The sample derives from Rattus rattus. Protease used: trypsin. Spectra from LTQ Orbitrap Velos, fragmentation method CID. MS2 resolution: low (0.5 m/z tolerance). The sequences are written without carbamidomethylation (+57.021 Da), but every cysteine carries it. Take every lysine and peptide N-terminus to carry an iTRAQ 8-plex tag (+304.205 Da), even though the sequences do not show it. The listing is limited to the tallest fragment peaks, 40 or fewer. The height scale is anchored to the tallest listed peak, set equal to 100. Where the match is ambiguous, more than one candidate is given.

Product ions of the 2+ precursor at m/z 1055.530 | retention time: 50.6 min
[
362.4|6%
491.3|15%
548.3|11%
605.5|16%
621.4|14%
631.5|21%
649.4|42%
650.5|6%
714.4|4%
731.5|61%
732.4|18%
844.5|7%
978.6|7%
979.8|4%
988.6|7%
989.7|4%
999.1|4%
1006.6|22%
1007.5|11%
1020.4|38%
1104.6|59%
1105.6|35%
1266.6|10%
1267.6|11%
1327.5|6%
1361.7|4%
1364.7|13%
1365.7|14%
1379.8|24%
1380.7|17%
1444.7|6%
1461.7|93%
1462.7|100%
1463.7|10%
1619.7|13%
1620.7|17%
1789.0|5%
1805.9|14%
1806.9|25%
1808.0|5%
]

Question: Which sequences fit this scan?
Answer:
  GEGTPPYPYLPGICER | 99%

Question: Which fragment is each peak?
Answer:
1462.7	y12 iso1
1461.7	y12
731.5	y6 or y12²⁺
1104.6	y9
649.4	b4
1105.6	y9 iso1
1806.9	b14
1379.8	b10
1006.6	b7
631.5	b4-H2O
1380.7	b10 iso1
491.3	b2
621.4	a4
1364.7	y11
1619.7	y14
1007.5	y8
1267.6	y10
548.3	b3
1266.6	b9
844.5	y7
988.6	b7-H2O
978.6	a7
650.5	b4 iso1
362.4	b1
1444.7	y12-NH3
1789.0	b14-H2O
1808.0	b14 iso1
714.4	y6-NH3
1361.7	b10-H2O
989.7	b7-H2O iso1

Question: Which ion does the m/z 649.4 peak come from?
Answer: The signal at m/z 649.4 corresponds to b4, namely the first 4 residues (GEGT), charge 1+.

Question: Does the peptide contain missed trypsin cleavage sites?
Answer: No.